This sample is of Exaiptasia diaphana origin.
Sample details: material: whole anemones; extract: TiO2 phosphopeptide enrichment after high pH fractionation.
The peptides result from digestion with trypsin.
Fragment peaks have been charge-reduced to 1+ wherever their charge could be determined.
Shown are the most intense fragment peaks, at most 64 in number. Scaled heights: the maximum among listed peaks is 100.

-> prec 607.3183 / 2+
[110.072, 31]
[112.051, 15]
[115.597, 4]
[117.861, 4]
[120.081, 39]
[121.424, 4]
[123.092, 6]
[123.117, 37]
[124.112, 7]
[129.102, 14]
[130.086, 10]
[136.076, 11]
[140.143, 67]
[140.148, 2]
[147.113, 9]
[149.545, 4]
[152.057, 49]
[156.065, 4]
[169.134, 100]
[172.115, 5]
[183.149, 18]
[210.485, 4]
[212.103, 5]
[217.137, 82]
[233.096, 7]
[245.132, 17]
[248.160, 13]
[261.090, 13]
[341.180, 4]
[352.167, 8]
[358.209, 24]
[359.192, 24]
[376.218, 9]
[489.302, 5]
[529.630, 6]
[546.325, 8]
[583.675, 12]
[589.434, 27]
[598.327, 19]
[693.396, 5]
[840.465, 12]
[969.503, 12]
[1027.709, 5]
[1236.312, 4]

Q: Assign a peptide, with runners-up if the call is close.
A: IMEFFGIQTK (firm)

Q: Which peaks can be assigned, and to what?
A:
mz,ion
120.081,imm. F
129.102,y1-H2O
130.086,y1-NH3
147.113,y1
217.137,a2
245.132,b2
248.160,y2
352.167,int. FFG
358.209,y3-H2O
359.192,y3-NH3
376.218,y3
489.302,y4
546.325,y5
693.396,y6
840.465,y7
969.503,y8

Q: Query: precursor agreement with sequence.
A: Calculation gives m/z 607.3179, hence an error of +0.6 ppm.

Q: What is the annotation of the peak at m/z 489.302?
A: The ion y4 gives the peak at m/z 489.302; it corresponds to the last 4 residues (IQTK), charge 1+.